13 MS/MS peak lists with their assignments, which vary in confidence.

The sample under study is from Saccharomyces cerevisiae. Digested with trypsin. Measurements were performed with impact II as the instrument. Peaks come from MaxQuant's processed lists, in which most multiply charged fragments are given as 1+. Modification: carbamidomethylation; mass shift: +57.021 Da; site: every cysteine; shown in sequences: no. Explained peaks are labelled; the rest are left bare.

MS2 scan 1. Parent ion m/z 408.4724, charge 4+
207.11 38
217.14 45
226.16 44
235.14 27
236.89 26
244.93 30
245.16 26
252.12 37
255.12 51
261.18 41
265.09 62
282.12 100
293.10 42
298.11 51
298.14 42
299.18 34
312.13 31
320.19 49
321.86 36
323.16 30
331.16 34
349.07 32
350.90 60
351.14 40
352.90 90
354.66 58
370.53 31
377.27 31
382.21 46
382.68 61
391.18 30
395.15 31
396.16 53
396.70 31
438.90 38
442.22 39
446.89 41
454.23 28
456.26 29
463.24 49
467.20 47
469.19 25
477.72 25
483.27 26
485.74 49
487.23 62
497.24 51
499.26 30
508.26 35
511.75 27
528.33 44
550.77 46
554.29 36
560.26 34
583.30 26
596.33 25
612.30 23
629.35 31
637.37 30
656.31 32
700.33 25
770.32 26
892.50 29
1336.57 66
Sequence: no peptide assigned

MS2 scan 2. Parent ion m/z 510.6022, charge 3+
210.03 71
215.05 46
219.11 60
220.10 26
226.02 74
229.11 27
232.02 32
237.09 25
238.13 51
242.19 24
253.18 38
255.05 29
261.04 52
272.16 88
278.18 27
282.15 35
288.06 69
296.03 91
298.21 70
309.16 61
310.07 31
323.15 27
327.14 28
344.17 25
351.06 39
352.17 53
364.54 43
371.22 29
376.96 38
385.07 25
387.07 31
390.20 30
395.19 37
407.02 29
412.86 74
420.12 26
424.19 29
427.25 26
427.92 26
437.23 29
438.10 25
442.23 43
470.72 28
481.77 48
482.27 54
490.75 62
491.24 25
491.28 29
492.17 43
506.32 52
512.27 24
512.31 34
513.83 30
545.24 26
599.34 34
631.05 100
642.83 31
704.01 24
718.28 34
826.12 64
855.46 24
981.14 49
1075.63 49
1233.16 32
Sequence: no confident match

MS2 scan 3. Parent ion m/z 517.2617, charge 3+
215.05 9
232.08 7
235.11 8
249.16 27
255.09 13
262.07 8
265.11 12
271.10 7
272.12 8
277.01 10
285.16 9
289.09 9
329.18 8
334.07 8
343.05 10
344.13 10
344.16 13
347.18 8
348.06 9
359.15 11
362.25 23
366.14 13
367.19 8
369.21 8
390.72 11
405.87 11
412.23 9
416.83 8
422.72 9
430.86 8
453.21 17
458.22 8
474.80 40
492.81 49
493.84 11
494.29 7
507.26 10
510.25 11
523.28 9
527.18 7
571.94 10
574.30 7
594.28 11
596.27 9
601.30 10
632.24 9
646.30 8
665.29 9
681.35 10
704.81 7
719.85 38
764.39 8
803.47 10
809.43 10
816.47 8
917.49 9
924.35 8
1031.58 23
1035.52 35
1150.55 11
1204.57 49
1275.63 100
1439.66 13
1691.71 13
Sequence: no confident match

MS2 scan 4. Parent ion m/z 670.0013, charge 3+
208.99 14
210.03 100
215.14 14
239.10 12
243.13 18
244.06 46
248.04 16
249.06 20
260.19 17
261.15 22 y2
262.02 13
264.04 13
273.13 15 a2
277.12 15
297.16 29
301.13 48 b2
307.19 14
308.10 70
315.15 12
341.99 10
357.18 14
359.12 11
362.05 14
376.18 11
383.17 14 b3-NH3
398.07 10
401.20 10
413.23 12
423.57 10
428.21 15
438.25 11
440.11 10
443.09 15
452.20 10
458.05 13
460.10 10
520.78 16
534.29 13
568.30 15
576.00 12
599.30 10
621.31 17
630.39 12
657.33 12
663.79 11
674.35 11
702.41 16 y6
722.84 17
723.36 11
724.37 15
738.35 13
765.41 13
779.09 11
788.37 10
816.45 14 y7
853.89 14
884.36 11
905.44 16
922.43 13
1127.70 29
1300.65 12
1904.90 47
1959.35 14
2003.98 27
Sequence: NWVESFNDSINVQTINK
P(correct): 0.60

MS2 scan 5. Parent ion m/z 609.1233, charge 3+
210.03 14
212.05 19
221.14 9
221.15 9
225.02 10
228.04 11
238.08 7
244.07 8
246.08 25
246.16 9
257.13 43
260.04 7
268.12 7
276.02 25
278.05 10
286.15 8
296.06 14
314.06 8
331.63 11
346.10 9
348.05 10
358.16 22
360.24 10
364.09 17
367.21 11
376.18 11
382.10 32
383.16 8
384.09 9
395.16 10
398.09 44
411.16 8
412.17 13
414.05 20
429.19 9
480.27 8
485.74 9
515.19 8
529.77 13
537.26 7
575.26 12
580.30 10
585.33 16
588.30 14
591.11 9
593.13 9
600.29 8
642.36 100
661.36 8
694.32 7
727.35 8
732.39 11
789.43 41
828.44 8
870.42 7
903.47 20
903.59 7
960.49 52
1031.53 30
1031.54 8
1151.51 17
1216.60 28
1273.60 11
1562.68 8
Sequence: no reliable match

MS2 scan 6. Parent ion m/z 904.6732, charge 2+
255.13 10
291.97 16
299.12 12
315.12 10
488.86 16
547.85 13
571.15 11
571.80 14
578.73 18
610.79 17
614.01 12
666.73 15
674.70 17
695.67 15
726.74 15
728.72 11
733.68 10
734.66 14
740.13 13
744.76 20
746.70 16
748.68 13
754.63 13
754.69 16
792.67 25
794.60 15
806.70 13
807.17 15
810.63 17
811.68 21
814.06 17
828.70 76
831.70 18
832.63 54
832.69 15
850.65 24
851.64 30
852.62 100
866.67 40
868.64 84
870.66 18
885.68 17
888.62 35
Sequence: unidentified

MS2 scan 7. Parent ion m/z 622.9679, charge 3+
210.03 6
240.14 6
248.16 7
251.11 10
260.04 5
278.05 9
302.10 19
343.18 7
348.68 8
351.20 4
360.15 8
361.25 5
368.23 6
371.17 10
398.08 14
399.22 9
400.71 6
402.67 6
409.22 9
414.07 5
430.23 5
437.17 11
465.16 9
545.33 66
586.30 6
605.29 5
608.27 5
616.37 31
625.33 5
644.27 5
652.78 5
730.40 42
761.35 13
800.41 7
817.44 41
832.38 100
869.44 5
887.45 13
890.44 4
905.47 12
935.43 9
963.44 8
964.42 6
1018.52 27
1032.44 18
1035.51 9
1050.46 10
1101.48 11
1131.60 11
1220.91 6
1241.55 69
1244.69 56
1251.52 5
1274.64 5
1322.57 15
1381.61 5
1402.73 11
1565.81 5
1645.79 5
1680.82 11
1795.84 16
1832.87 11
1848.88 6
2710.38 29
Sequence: not identified

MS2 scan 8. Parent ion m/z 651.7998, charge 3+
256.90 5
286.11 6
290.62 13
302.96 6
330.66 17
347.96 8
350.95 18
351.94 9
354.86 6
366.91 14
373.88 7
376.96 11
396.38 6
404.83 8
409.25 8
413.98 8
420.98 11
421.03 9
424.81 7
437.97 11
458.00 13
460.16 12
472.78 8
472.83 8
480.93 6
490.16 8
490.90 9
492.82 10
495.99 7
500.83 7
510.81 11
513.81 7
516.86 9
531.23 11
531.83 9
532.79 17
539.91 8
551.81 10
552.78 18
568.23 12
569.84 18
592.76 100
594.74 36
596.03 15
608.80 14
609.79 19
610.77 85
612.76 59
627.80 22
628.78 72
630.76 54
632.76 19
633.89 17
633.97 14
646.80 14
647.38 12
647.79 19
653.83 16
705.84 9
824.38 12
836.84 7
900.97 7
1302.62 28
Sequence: unidentified

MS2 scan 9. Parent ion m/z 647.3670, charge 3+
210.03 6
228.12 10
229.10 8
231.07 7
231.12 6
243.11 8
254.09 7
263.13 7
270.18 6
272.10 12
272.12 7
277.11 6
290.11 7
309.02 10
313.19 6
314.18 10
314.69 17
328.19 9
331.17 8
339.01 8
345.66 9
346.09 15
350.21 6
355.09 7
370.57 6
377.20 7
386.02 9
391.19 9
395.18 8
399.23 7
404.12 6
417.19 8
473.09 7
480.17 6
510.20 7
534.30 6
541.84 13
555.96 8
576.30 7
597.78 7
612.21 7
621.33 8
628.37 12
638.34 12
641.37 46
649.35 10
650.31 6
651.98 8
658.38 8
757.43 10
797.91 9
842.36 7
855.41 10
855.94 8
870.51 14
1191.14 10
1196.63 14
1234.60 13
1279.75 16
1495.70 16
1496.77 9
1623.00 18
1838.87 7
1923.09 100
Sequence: unassigned

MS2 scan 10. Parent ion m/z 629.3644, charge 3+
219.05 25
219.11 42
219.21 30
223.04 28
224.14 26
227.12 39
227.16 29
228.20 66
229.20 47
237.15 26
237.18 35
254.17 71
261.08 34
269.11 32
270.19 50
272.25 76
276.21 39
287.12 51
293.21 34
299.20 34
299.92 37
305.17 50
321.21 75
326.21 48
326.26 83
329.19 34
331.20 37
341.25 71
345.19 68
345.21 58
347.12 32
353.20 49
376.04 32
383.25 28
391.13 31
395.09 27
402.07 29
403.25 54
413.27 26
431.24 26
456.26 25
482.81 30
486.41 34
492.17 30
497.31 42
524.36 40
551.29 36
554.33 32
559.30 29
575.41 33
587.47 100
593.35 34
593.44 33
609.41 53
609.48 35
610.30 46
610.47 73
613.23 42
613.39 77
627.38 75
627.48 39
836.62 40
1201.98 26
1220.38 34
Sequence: not identified

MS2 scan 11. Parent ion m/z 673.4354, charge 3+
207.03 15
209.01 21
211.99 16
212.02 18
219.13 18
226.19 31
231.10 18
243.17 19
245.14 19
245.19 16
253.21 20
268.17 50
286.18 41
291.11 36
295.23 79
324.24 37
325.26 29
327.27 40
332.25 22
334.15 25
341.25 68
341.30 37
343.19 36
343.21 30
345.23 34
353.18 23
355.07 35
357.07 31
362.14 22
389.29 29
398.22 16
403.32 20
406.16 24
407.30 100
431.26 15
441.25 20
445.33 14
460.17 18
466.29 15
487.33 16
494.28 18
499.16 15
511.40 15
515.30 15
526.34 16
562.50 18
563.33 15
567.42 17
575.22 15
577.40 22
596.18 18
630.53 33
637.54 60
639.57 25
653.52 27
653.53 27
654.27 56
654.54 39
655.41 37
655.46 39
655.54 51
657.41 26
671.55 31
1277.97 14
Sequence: not identified

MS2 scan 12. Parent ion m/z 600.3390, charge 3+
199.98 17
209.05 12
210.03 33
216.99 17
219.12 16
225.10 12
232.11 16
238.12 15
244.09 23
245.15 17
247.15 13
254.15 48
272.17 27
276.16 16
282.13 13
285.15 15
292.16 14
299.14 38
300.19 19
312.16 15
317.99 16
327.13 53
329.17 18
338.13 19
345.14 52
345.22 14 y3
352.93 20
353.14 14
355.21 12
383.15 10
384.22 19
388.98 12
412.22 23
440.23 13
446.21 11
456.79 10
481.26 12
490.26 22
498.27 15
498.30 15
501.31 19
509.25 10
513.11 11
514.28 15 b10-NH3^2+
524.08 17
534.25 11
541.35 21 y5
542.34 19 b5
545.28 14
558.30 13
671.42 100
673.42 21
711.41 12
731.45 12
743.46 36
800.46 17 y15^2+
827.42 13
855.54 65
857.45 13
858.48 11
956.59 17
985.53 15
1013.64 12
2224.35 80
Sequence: QATLKASTDKVDPVLGR
P(correct): 0.35

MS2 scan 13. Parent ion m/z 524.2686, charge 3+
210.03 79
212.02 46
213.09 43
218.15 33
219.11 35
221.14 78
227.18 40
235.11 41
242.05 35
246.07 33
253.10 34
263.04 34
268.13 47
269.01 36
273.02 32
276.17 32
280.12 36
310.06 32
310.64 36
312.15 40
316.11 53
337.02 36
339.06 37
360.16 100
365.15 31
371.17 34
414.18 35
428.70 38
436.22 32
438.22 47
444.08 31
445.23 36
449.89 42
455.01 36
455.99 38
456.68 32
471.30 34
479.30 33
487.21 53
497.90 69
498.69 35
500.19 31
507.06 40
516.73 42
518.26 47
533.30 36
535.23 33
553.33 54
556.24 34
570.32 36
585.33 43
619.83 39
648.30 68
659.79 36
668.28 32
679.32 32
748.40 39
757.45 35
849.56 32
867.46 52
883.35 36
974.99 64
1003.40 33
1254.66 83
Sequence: unknown